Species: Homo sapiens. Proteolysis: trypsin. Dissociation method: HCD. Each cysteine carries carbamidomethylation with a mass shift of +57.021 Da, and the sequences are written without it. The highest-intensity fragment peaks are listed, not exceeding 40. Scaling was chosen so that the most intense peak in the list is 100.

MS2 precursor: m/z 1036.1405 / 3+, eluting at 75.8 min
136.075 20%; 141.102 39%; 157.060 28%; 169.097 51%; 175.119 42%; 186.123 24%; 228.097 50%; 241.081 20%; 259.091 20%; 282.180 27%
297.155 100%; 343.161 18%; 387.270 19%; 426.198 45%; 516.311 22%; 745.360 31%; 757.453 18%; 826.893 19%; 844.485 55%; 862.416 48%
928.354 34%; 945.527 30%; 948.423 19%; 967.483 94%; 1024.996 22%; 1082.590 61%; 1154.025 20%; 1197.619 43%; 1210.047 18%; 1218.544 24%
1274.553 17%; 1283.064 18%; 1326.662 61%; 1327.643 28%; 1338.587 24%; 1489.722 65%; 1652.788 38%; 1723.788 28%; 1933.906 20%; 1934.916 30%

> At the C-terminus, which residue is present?
Arginine, R.

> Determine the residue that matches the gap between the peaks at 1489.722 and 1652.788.
A difference of 163.066 is observed; it matches tyrosine (Y), residue mass 163.063.

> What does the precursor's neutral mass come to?
The value is 3105.400 Da, the product of (m/z − 1.00728) and 3.

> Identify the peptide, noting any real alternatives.
SSAPAQEEEEDPLAYYEN[+0.9840]HTSQIEIVR (99%)

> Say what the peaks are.
- y(1), 175.119
- y(3), 387.270
- y(4), 516.311
- y(6), 757.453
- y(7), 844.485
- y(8), 945.527
- y(9), 1082.590
- y(10), 1197.619
- y(11), 1326.662
- y(12), 1489.722
- y(12)^2, 745.360
- y(13), 1652.788
- y(13)^2, 826.893
- y(14)^2, 862.416
- y(16)^2, 967.483
- y(17)^2, 1024.996
- y(19)^2, 1154.025
- b(4), 343.161
- y(20)-17^2, 1210.047
- y(21)-17^2, 1274.553
- y(22)-17^2, 1338.587
- b(2)-18, 157.060
- b(3)-18, 228.097
- int AP-28, 141.102
- int AP, 169.097
- int EE-18, 241.081
- int EE, 259.091
- int PLA, 282.180
- int PAQ, 297.155
- int PAQE, 426.198
- imm. Y, 136.075

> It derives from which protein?
Inositol 1,4,5-trisphosphate-gated calcium channel ITPR3 (ITPR3, Q14573), residues 2102 to 2128.

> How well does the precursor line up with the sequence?
Error -1.7 ppm vs. calculated m/z 1036.1423.